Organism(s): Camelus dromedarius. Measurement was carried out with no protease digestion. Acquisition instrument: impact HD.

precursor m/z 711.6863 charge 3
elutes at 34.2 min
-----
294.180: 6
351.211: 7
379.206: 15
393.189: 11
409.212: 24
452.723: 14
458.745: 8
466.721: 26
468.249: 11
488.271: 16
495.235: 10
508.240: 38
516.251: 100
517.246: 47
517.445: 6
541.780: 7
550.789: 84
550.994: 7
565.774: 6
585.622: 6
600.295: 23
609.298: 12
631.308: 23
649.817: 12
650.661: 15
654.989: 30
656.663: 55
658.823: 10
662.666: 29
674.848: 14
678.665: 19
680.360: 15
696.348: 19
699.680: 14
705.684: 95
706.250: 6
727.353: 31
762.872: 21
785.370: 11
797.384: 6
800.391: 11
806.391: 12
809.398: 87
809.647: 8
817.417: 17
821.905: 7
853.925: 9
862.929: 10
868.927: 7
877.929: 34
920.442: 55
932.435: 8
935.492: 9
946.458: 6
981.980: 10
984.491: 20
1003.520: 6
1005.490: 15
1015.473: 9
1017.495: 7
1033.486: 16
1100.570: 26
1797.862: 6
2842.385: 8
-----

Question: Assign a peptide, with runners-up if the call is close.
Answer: VAAHHPGDFTPSVHASLDKF
Confidence in the match: 99%
Alternative assignments: none found

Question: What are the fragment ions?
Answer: 705.684 = parent-18^3, 809.398 = y15^2, 550.789 = y10^2, 920.442 = b18^2, 517.246 = b10^2, 508.240 = b10-18^2, 877.929 = y16^2, 727.353 = b14^2, 654.989 = y18^3, 1100.570 = y10, 466.721 = b9^2, 409.212 = y3, 631.308 = y17^3, 762.872 = b15^2, 984.491 = b19^2, 678.665 = y19^3, 817.417 = y7, 1033.486 = b10, 379.206 = b4, 680.360 = y6, 1005.490 = a10, 674.848 = y12^2, 806.391 = b16^2, 649.817 = b13-18^2, 785.370 = b8, 393.189 = b8^2, 800.391 = y7-17, 862.929 = b17^2, 981.980 = y18^2, 658.823 = b13^2, 853.925 = b17-18^2, 1015.473 = b10-18, 932.435 = b9, 458.745 = y8^2, 868.927 = y16-18^2, 351.211 = a4, 541.780 = y10-18^2, 1017.495 = y19^2, 1003.520 = y9, 294.180 = y2, 946.458 = y17^2, 797.384 = b16-18^2, 565.774 = b11^2